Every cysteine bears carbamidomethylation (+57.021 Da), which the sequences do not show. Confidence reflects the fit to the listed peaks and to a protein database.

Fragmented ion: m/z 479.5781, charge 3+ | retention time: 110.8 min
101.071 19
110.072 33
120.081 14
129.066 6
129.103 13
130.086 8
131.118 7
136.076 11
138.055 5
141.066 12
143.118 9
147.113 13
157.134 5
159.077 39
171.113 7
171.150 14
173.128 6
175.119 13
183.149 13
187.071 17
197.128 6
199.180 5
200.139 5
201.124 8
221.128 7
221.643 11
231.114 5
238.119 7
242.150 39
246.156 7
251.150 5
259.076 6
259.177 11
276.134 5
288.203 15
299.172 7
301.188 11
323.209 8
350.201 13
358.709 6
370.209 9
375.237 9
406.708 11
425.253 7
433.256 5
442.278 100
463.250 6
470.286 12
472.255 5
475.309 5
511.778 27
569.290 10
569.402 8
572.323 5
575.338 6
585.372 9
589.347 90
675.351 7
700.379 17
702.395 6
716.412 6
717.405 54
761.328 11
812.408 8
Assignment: DALDPLHLM[Oxidation]NPGK
ID confidence: confident, 99%
Precursor error: -0.3 ppm
Matched intensity: 23%
Backbone bonds with an ion: 8 of 12
Protein match: D-lactate dehydrogenase (cytochrome) (LDHD, A0A8V1ABV3)
Observed mass: 1435.712 Da
Explained peaks:
m/z 159.077: a2
m/z 110.072: immonium H
m/z 511.778: y9²⁺
m/z 187.071: b2
m/z 147.113: y1
m/z 129.103: y1-H2O
m/z 301.188: y3
m/z 406.708: y7²⁺
m/z 569.290: y10²⁺
m/z 812.408: y7
m/z 130.086: y1-NH3
m/z 675.351: y6
m/z 463.250: y8²⁺

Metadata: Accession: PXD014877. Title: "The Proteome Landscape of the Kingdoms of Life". Enzyme: trypsin. Instrument = Q Exactive; fragmentation = HCD.